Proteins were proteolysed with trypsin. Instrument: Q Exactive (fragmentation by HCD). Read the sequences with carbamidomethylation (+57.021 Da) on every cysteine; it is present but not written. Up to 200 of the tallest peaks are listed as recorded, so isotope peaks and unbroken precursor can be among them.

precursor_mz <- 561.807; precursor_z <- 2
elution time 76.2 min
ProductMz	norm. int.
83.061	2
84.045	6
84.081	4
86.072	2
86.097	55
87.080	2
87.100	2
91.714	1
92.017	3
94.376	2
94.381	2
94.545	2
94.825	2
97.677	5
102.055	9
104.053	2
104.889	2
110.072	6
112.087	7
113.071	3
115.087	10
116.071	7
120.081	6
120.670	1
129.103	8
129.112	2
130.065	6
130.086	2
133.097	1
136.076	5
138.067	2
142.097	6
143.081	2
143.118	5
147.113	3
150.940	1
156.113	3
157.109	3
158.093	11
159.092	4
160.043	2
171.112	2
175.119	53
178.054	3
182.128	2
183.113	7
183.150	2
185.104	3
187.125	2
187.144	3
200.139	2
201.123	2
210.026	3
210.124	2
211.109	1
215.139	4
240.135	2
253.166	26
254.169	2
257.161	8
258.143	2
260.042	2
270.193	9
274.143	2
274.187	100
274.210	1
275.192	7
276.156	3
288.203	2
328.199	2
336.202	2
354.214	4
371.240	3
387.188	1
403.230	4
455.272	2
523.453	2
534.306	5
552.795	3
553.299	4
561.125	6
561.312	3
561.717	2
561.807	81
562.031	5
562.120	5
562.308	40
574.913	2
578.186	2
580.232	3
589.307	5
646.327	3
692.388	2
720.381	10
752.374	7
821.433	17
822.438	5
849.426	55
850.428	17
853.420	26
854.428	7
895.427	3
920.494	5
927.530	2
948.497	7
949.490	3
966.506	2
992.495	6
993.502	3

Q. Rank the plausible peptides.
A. IRTYWEVR, probability 99%

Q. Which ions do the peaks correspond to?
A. imm(E-18) (84.045); imm(L/I) (86.097); imm(L/I)+i (87.100); imm(E) (102.055); imm(R-17) (112.087); imm(R) (129.112); imm(Y) (136.076); y1-18 (157.109); y1-17 (158.093); imm(W) (159.092); y1 (175.119); b2-17 (253.166); b2-17+i (254.169); y2-17 (257.161); b2 (270.193); y2 (274.187); y2+i (275.192); b3-17 (354.214); b3 (371.240); y3 (403.230); b4 (534.306); precursor^2 (561.807); precursor^2+i (562.308); y4 (589.307); a5 (692.388); b5 (720.381); y5 (752.374); a6 (821.433); a6+i (822.438); b6 (849.426); b6+i (850.428); y6 (853.420); y6+i (854.428); a7 (920.494); b7 (948.497); y7-17 (992.495); y7-17+i (993.502)

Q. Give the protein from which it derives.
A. Uncharacterized protein (LtaPh_2719700, A0A640KKQ5, Leishmania tarentolae), residues 1183 to 1190; it is shared, with other genes numbering 4.